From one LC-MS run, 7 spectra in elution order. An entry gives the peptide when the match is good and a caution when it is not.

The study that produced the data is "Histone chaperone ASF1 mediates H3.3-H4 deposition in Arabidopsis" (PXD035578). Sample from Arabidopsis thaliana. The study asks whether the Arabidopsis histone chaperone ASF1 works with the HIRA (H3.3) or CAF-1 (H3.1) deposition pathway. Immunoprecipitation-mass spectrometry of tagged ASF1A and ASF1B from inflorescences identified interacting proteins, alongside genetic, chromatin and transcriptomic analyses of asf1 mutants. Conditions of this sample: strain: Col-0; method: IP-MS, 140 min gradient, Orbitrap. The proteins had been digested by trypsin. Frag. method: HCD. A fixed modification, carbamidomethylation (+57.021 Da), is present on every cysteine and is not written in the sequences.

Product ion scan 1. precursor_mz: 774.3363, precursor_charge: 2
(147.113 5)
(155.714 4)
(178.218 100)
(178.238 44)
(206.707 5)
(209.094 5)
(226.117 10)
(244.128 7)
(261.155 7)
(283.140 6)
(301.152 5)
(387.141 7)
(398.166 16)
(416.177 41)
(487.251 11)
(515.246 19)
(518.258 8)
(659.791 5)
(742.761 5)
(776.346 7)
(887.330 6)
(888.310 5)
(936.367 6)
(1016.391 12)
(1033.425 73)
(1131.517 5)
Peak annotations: y1 +K at 147.113, y2 +N at 261.155, y4 +QE at 518.258, y6 +EE at 776.346, y7 +C at 936.367, y8 +P at 1033.425, b3 +GDK at 301.152, b4 +D at 416.177, b5 +V at 515.246, y2-NH3 at 244.128, y8-NH3 at 1016.391, b3-H2O at 283.140, b4-H2O at 398.166, a5 at 487.251
Rank 1: GDKDVPCEEQENK
Estimated confidence: 0.99
Other possibilities: nothing close
Theoretical neutral mass: 1546.6570 Da

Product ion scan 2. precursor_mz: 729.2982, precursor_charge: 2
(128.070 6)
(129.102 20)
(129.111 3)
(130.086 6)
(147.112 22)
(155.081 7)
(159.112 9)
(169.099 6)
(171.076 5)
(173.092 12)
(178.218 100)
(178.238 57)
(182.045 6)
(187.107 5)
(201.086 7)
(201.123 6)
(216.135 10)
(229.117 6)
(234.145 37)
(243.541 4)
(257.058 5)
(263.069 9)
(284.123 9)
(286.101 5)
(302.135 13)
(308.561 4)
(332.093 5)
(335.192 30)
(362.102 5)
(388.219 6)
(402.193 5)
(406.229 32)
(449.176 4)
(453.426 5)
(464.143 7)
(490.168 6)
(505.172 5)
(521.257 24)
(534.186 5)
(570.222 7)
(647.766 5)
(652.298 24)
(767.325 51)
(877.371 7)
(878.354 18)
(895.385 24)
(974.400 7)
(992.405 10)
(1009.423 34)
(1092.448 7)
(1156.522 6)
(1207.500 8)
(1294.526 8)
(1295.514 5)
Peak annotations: y1 +K at 147.112, y2 +S at 234.145, y3 +T at 335.192, y4 +A at 406.229, y5 +D at 521.257, y6 +M at 652.298, y7 +D at 767.325, y8 +Q at 895.385, y9 +N at 1009.423, b2 +VS at 187.107, b3 +D at 302.135, y1-H2O at 129.102, y1-NH3 at 130.086, y2-H2O at 216.135, y4-H2O at 388.219, y8-H2O at 877.371, y8-NH3 at 878.354, y9-NH3 at 992.405, y10-NH3++ at 570.222, y12-CH4SO at 1294.526, b2-H2O at 169.099, b3-H2O at 284.123, a2 at 159.112, int(AT-H2O) at 155.081, int(AT) at 173.092, int(DM(+15.99)) at 263.069, int(DMD) at 362.102, int(SDM(+15.99)N) at 464.143, int(DM(+15.99)NQ) at 505.172
Rank 1: VSDM(+15.99)NQDMDATSK
Estimated confidence: 0.99
Other possibilities: nothing close
Theoretical neutral mass: 1456.5810 Da

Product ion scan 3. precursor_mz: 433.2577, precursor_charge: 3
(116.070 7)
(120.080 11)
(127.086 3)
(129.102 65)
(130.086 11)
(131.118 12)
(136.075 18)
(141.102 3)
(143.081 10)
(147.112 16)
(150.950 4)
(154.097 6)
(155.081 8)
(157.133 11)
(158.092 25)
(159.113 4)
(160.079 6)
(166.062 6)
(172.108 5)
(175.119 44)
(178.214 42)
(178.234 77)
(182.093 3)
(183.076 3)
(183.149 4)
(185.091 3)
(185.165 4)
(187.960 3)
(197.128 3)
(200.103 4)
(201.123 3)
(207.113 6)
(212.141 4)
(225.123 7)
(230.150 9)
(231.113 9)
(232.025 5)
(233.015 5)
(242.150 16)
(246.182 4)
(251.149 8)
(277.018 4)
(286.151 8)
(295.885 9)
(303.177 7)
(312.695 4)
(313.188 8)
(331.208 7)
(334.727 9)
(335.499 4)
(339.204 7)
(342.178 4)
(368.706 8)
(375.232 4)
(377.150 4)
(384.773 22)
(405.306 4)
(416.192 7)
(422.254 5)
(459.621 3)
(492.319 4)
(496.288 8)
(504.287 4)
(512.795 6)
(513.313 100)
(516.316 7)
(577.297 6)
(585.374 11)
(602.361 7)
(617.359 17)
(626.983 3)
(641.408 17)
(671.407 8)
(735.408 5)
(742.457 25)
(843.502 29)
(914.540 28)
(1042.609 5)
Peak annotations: y1 +R at 175.119, y2 +Q at 303.177, y4 +PI at 513.313, y5 +K at 641.408, y6 +T at 742.457, y7 +T at 843.502, y7++ at 422.254, y8 +A at 914.540, b2 +AA at 143.081, y1-NH3 at 158.092, y2-NH3 at 286.151, y4-NH3 at 496.288, y5-NH3++ at 312.695, y9-H2O++ at 512.795, int(AIQ) at 313.188, int(PIQ) at 339.204
Rank 1: AAIQATTKPIQR
Estimated confidence: 0.99
Other possibilities: nothing close
Theoretical neutral mass: 1296.7514 Da

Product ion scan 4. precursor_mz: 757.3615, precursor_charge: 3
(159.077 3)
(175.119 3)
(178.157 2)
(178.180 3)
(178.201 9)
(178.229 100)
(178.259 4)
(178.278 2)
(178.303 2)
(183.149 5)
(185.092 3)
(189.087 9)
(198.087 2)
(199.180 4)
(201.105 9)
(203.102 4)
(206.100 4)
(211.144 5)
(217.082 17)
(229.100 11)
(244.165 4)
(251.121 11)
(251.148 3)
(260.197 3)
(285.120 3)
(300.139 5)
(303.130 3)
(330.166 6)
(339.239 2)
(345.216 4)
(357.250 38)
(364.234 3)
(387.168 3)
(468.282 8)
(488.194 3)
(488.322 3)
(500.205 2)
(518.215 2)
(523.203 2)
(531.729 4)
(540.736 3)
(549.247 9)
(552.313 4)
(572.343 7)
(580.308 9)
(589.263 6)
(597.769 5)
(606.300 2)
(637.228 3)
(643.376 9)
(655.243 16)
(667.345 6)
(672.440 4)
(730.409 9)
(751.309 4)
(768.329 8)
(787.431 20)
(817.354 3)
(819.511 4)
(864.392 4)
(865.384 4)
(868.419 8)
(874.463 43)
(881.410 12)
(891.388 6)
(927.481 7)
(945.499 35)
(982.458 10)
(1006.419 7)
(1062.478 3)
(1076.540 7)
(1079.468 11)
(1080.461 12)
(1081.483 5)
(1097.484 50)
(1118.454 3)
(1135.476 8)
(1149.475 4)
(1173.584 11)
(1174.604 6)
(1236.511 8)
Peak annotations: y2 +LK at 260.197, y3 +P at 357.250, y5 +SQ at 572.343, y6 +A at 643.376, y7 +S at 730.409, y8 +G at 787.431, y9 +S at 874.463, y10 +A at 945.499, y11 +M at 1076.540, y12 +P at 1173.584, b2 +SE at 217.082, b3 +I at 330.166, b5 +LH at 580.308, b6 +S at 667.345, b8 +SN at 868.419, b9 +N at 982.458, b10 +D at 1097.484, b10++ at 549.247, b11++ +P at 597.769, b21++ at 1062.478, y3-H2O at 339.239, y4-NH3 at 468.282, y10-H2O at 927.481, b10-H2O at 1079.468, b10-NH3 at 1080.461, b10-NH3++ at 540.736, b11-NH3++ at 589.263, a2 at 189.087, a5 at 552.313, int(AS) at 159.077, int(PL-CO) at 183.149, int(PM-CO) at 201.105, int(PL) at 211.144, int(PM) at 229.100, int(LH) at 251.148, int(PMA) at 300.139, int(ASGS) at 303.130, int(ILH) at 364.234, int(PMAS) at 387.168
Rank 1: SEILHSSNNDPMASGSASQPLK
Estimated confidence: 0.99
Other possibilities: nothing close
Theoretical neutral mass: 2269.0645 Da

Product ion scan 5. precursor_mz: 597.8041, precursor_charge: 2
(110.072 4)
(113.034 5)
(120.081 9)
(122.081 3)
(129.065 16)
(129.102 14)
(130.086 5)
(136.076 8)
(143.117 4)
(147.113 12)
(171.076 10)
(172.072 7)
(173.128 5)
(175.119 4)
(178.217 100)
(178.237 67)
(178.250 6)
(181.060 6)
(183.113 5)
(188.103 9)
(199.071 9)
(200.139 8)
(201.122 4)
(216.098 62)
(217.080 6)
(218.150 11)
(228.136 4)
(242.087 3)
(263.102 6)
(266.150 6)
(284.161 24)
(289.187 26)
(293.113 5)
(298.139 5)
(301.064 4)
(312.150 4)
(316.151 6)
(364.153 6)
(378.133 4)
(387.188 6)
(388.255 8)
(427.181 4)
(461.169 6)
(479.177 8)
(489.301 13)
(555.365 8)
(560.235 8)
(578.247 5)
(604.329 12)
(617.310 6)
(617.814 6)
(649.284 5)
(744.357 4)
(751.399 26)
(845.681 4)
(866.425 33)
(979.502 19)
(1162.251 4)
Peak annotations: y1 +K at 147.113, y2 +A at 218.150, y3 +A at 289.187, y4 +V at 388.255, y5 +T at 489.301, y6 +D at 604.329, y7 +F at 751.399, y8 +D at 866.425, y9 +L at 979.502, b2 +TN at 216.098, y1-H2O at 129.102, y1-NH3 at 130.086, y2-H2O at 200.139, y2-NH3 at 201.122, b2-NH3 at 199.071, b4-NH3 at 427.181, a2 at 188.103, int(DTV-H2O) at 298.139, int(DTV) at 316.151, int(DTVA) at 387.188, int(DFDT) at 479.177, F immonium at 120.081
Rank 1: TNLDFDTVAAK
Estimated confidence: 0.99
Other possibilities: nothing close
Theoretical neutral mass: 1193.5928 Da

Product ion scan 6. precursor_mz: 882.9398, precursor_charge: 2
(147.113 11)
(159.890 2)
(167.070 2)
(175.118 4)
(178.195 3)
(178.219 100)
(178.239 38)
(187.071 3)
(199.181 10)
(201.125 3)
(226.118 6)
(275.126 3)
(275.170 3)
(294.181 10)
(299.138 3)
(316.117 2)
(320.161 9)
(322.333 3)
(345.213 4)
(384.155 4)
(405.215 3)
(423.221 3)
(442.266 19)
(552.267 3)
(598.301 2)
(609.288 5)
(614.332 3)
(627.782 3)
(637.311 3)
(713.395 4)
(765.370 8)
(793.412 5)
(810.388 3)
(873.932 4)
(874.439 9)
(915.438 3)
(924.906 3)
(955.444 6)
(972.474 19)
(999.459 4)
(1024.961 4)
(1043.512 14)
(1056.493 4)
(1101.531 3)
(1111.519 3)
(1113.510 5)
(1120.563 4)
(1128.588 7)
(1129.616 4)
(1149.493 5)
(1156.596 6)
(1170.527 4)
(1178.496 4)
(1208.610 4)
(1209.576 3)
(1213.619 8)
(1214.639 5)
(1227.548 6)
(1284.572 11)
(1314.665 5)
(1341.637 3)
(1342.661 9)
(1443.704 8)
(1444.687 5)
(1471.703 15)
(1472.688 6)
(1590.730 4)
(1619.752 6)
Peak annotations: y1 +K at 147.113, y2 +F at 294.181, y3 +E at 423.221, y4 +E at 552.267, y5 +G at 609.288, y7 +AL at 793.412, b5 at 614.332, b6 +V at 713.395, b9 +SGD at 972.474, b10 +A at 1043.512, b11 +L at 1156.596, b12 +G at 1213.619, b13 +E at 1342.661, b14 +E at 1471.703, y3-H2O at 405.215, b9-NH3 at 955.444, b12-H2O++ at 598.301, a13 at 1314.665, a14 at 1443.704, precursor-H2O++ at 873.932, precursor-H2O++ 13C at 874.439
Rank 1: RISQEVSGDALGEEFK
Estimated confidence: 0.50
Other possibilities: RLSQEVSGDALGEEFK (confidence 0.50)

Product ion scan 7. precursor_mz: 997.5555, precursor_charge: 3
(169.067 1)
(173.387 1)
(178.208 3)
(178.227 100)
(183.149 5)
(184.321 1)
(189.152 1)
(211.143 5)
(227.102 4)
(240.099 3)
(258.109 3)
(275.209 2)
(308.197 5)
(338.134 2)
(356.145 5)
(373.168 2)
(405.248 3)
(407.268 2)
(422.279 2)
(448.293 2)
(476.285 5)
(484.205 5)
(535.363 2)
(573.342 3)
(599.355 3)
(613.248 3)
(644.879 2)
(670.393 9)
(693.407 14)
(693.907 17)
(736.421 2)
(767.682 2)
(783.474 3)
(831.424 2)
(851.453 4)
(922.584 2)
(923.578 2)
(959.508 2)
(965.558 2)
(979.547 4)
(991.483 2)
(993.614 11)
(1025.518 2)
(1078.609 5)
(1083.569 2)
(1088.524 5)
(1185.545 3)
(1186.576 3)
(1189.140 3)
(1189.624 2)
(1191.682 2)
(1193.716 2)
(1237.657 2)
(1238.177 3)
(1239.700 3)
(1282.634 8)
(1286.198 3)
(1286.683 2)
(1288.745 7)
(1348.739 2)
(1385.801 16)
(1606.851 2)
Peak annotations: y2 +KK at 275.209, y3 +F at 422.279, y4 +L at 535.363, y8 at 979.547, y9 +V at 1078.609, y10 +I at 1191.682, y11 +P at 1288.745, y11++ at 644.879, y12 +P at 1385.801, y12++ at 693.407, b2 +LP at 211.143, b9 at 922.584, b10 +A at 993.614, b13 +PEE at 1348.739, y3-NH3 at 405.248, a2 at 183.149, int(PLP) at 308.197, int(PEE-H2O) at 338.134, int(PEE) at 356.145, int(PPIV) at 407.268, int(PPPIA) at 476.285, int(PEEQ) at 484.205, int(PPPPIA) at 573.342, int(PLPPPP) at 599.355, int(PEEQE) at 613.248, y12++ 13C at 693.907
Rank 1: LPLPPPPPIAPEEQEPPIVTLDDLFKK
Estimated confidence: 0.90
Other possibilities: nothing close
Theoretical neutral mass: 2989.6416 Da